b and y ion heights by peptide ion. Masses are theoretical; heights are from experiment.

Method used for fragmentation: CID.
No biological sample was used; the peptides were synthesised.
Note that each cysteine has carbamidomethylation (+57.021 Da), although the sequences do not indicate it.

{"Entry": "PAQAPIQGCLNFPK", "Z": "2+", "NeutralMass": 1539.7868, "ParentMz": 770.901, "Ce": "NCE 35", "m_z": [244.166,297.156,368.193,391.234,418.210,465.246,482.239,505.277,578.330,587.308,618.361,622.826,686.856,706.388,722.374,763.410,778.392,835.413,923.440,963.472,1036.524,1076.556,1150.567,1173.609,1244.646,1297.636,1372.704,1394.688,1443.741], "intensity": [4,16,21,3,1,2,1,3,5,13,3,4,10,9,3,1,3,21,2,12,3,3,4,100,20,9,1,1,1], "ion": ["y2","b3","b4","y3","y7++","b5","y8++","y4","b6","y10++","y5","y11++","y12++","b7","y13++","b8","y6","y7","b9","y8","b10","y9","b11","y10","y11","b12","y12","b13","y13"]}

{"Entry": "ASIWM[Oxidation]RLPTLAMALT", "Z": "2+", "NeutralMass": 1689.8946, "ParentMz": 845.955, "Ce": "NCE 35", "m_z": [272.160,304.187,435.227,458.240,486.260,506.264,536.784,543.821,593.326,605.275,617.338,619.348,628.845,694.365,710.378,729.883,761.376,766.920,786.425,810.436,817.449,874.460,930.533,971.513,1072.561,1086.634,1185.645,1233.669,1256.682,1387.723,1419.749,1458.760,1571.844], "intensity": [1,1,2,1,1,3,1,1,3,1,1,1,12,22,3,100,3,3,58,1,13,19,1,1,3,2,15,1,10,5,1,2,1], "ion": ["b3","y3","y4","b4","b8++","y5","b9++","y10++","b10++","b5","y11++","y6","b11++","b12++","y12++","b13++","b6","y13++","b14++","y14++","y8","b7","y9","b8","b9","y10","b10","y11","b11","b12","y12","b13","b14"]}

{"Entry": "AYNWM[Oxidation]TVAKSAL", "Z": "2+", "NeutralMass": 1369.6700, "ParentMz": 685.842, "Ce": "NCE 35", "m_z": [203.139,235.108,290.171,345.213,349.151,418.266,489.303,511.771,535.230,541.260,568.792,584.776,588.372,620.295,650.324,689.419,783.313,836.455,882.381,953.419,1022.534,1081.514,1136.577,1168.546,1239.583], "intensity": [2,2,5,1,4,22,24,2,5,11,10,35,14,100,7,1,4,13,19,26,18,19,7,16,8], "ion": ["y2","b2","y3","y7++","b3","y4","y5","y9++","b4","b9++","y10++","b10++","y6","b11++","y11++","y7","b6","y8","b7","b8","y9","b9","y10","b10","b11"]}